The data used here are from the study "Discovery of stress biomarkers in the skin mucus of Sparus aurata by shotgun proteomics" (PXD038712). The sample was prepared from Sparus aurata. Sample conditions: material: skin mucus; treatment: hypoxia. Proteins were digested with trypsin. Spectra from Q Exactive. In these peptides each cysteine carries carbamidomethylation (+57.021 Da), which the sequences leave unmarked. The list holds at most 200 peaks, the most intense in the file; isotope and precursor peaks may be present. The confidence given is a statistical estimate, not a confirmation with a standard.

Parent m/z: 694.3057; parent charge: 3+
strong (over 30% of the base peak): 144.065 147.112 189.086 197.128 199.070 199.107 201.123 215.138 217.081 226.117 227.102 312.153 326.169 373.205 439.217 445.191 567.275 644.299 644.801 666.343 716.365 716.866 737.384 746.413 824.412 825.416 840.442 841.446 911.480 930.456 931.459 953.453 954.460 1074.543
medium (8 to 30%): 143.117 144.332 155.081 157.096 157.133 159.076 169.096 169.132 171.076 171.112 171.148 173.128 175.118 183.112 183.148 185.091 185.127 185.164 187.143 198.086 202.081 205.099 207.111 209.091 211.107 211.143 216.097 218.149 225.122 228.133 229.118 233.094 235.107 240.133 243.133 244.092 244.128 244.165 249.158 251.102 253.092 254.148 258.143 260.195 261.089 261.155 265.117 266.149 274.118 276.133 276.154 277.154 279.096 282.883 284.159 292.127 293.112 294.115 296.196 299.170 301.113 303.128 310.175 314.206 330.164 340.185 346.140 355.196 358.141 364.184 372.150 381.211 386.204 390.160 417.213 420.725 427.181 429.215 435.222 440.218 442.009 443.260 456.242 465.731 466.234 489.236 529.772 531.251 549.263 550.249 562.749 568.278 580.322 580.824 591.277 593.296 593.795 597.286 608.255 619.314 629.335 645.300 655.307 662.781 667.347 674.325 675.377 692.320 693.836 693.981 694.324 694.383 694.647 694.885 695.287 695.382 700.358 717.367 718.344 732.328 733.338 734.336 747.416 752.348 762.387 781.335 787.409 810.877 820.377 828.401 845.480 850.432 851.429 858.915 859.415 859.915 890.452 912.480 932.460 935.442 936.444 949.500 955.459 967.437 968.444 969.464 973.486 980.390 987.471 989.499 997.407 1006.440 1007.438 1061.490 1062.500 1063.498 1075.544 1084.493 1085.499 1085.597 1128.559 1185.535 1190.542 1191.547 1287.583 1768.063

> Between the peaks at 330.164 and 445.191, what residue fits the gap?
The interval measures 115.027 and matches aspartate (D), residue mass 115.027.

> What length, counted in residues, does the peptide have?
18 residues long.

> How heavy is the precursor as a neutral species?
2079.895 Da, found by subtracting 1.00728 from the m/z and multiplying the difference by 3.

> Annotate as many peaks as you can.
147.112 is y1 +K | 276.154 is y2 +E | 439.217 is y3 +Y | 567.275 is y4 +Q | 666.343 is y5 +V | 737.384 is y6 +A | 824.412 is y7 +S | 953.453 is y8 +E | 1084.493 is y9 +M | 1185.535 is y10 +T | 217.081 is b2 +DT | 330.164 is b3 +L | 445.191 is b4 +D | 608.255 is b5 +Y | 997.407 is b9 | 258.143 is y2-H2O | 211.107 is y3-H2O^2+ | 549.263 is y4-H2O | 550.249 is y4-NH3 | 935.442 is y8-H2O | 199.070 is b2-H2O | 312.153 is b3-H2O | 427.181 is b4-H2O | 189.086 is a2 | 299.170 is int(AVQ) | 303.128 is int(SNT) | 386.204 is int(SAVQ) | 390.160 is int(SSNT) | 440.218 is y3 13C | 568.278 is y4 13C | 667.347 is y5 13C | 825.416 is y7 13C | 936.444 is y8-H2O 13C | 954.460 is y8 13C | 955.459 is y8 13C2 | 1085.499 is y9 13C

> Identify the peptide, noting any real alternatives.
DTLDYSSNTMESAVQYEK (very strong)

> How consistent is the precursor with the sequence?
m/z calculated: 694.3054. Resulting error: +0.5 ppm.